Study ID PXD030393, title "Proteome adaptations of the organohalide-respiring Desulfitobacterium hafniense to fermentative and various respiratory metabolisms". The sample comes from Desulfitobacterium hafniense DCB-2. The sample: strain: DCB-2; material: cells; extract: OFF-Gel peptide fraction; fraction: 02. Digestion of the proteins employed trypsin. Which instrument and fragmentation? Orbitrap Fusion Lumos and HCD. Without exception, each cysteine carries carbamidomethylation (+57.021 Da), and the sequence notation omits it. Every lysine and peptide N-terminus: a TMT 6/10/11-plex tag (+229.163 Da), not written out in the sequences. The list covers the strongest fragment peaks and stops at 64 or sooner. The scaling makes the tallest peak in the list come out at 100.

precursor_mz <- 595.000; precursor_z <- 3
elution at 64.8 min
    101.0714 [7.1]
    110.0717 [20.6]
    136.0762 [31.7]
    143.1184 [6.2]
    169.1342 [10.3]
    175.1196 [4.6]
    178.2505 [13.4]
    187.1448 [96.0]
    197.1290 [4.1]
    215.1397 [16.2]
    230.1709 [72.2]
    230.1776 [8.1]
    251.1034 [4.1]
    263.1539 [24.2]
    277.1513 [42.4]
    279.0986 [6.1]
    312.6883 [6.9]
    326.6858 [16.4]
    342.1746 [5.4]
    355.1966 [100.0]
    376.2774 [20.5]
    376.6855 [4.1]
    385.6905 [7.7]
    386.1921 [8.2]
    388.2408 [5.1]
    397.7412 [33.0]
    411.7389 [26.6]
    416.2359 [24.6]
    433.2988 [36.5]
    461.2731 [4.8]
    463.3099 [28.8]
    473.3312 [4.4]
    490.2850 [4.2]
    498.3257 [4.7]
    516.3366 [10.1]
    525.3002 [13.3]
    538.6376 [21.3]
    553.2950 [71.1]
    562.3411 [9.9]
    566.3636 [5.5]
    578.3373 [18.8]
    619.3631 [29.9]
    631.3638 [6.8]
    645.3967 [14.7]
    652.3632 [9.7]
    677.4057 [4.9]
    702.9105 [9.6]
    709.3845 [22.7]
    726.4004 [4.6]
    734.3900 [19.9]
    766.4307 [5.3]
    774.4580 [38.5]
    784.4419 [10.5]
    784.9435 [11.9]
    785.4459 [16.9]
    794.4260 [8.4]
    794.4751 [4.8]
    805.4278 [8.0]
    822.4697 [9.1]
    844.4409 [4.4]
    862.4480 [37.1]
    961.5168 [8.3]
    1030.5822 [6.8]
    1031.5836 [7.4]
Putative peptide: GEHVGLVGAN(+0.98)GEGK 99%
Modifications: deamidation on N10 | Elemental formula: C71[13C]8H129N19[15N]2O25 | Calculated monoisotopic mass: 1781.9678 Da | Explained intensity: 54% | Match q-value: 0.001 | Protein's organism: Desulfitobacterium hafniense | Precursor neutral mass: 1781.978 Da | Residues whose order the peaks leave open: G1-E2
Labelled peaks:
    101.0714 [7.1] "?"
    110.0717 [20.6] "Imm-H"
    136.0762 [31.7] "?"
    143.1184 [6.2] "?"
    169.1342 [10.3] "?"
    175.1196 [4.6] "?"
    178.2505 [13.4] "?"
    187.1448 [96.0] "?"
    197.1290 [4.1] "?"
    215.1397 [16.2] "?"
    230.1709 [72.2] "intact tag"
    230.1776 [8.1] "?"
    251.1034 [4.1] "?"
    263.1539 [24.2] "?"
    277.1513 [42.4] "b3^2"
    279.0986 [6.1] "?"
    312.6883 [6.9] "?"
    326.6858 [16.4] "b4^2"
    342.1746 [5.4] "?"
    355.1966 [100.0] "b5^2"
    376.2774 [20.5] "y1"
    376.6855 [4.1] "?"
    385.6905 [7.7] "?"
    386.1921 [8.2] "?"
    388.2408 [5.1] "a2"
    397.7412 [33.0] "?"
    411.7389 [26.6] "b6^2"
    416.2359 [24.6] "b2"
    433.2988 [36.5] "y2"
    461.2731 [4.8] "b7^2"
    463.3099 [28.8] "?"
    473.3312 [4.4] "?"
    490.2850 [4.2] "?"
    498.3257 [4.7] "?"
    516.3366 [10.1] "?"
    525.3002 [13.3] "b9^2"
    538.6376 [21.3] "?"
    553.2950 [71.1] "b3"
    562.3411 [9.9] "y3"
    566.3636 [5.5] "?"
    578.3373 [18.8] "?"
    619.3631 [29.9] "y4"
    631.3638 [6.8] "?"
    645.3967 [14.7] "?"
    652.3632 [9.7] "b4"
    677.4057 [4.9] "?"
    702.9105 [9.6] "?"
    709.3845 [22.7] "b5"
    726.4004 [4.6] "?"
    734.3900 [19.9] "y5"
    766.4307 [5.3] "?"
    774.4580 [38.5] "?"
    784.4419 [10.5] "?"
    784.9435 [11.9] "?"
    785.4459 [16.9] "?"
    794.4260 [8.4] "?"
    794.4751 [4.8] "a6"
    805.4278 [8.0] "y6"
    822.4697 [9.1] "b6"
    844.4409 [4.4] "y7-H2O"
    862.4480 [37.1] "y7"
    961.5168 [8.3] "y8"
    1030.5822 [6.8] "?"
    1031.5836 [7.4] "b9-H2O"